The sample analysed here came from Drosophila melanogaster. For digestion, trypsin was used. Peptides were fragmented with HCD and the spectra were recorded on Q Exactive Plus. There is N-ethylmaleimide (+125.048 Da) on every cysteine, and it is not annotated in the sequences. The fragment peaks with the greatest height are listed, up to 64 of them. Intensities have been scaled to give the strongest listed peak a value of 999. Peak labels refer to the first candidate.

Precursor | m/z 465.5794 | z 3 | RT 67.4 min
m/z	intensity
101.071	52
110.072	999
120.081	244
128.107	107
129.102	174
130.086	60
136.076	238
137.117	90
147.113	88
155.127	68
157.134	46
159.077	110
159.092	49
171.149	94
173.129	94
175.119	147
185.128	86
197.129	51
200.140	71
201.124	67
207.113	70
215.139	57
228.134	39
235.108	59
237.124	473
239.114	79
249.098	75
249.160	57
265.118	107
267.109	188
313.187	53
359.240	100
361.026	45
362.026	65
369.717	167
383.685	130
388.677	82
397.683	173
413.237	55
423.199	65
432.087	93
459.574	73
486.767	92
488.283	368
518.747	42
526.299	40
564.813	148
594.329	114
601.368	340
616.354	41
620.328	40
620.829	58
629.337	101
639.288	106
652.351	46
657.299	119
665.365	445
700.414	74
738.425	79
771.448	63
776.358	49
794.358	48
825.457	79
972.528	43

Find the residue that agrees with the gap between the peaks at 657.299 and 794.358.
The gap comes to 137.059. The residue that fits is histidine (H), residue mass 137.059.

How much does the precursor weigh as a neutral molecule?
Take the m/z, subtract 1.00728, multiply what remains by 3, and you get 1393.716 Da.

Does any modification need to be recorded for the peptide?
No, none to report.

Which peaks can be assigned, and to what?
  110.072 imm. H
  120.081 imm. F
  157.134 AL-CO internal
  175.119 y1
  185.128 AL internal
  207.113 FS-CO internal
  235.108 FS internal
  239.114 a2
  249.098 b2-H2O
  267.109 b2
  359.240 y3
  369.717 y6++
  388.677 b7-H2O++
  397.683 b7++
  413.237 y7++
  423.199 b4
  459.574 precursor-H2O+++
  486.767 y8++
  488.283 y4
  518.747 b9++
  564.813 y10++
  601.368 y5
  620.328 y11-H2O++
  620.829 y11-H2O++ isotope
  629.337 y11++
  639.288 b6-H2O
  657.299 b6
  738.425 y6
  794.358 b7
  825.457 y7
  972.528 y8

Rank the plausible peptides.
HEGVFSHIEALR (confidence 99%)